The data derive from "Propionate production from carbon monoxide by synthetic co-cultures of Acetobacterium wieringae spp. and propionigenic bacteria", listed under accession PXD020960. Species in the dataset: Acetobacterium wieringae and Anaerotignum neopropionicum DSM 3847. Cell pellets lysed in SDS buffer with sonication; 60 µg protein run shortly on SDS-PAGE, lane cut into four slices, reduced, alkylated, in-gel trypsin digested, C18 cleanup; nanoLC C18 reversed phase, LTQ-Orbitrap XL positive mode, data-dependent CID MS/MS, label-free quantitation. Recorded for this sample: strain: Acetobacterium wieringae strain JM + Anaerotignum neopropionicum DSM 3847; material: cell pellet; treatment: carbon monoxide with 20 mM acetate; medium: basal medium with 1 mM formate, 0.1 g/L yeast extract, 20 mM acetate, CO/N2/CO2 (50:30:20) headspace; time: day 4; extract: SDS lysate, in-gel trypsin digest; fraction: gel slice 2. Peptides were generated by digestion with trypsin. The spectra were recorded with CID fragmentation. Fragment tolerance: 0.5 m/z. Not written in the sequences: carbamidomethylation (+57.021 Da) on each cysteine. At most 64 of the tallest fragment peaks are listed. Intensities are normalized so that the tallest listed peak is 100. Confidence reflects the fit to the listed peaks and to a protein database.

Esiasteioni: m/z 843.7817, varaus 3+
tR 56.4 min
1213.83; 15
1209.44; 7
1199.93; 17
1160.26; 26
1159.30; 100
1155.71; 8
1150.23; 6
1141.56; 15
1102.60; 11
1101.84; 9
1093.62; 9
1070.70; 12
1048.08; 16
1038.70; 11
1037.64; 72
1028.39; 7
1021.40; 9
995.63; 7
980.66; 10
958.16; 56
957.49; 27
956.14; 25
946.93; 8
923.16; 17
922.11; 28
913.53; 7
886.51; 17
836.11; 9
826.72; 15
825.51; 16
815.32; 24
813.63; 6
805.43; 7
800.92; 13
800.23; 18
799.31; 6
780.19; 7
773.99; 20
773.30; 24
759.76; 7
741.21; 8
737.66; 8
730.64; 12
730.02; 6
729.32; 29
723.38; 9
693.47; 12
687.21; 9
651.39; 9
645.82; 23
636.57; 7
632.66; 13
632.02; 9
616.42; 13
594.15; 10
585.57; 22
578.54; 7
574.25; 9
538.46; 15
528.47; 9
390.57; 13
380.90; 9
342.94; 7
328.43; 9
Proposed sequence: VLDQCAATAEVLAEIADALKGSGVK
P(correct): 0.85
Elemental formula: C108H185N29O38S
Calculated monoisotopic mass: 2528.3156 Da
Share of listed intensity explained: 34%
Bonds covered: 9 of 24
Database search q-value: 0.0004
Source protein: L-lactate oxidase (lldD, A0A136WAX8)
Protein positions: 240-264
Organism: Anaerotignum neopropionicum
Neutral mass: 2528.323 Da
Residues whose order the peaks leave open: V1-L2, A7-T8, E10-L12, A13-G21, S22-K25
Explained peaks: 616.42: b5; 636.57: b12++; 687.21: b6; 773.30: y23+++; 800.92: y16++; 836.11: y17++; 922.11: y19++; 957.49: y20++; 1037.64: y21++; 1070.70: b21++; 1101.84: y22++; 1141.56: b11-NH3; 1150.23: y23-H2O++; 1159.30: y23++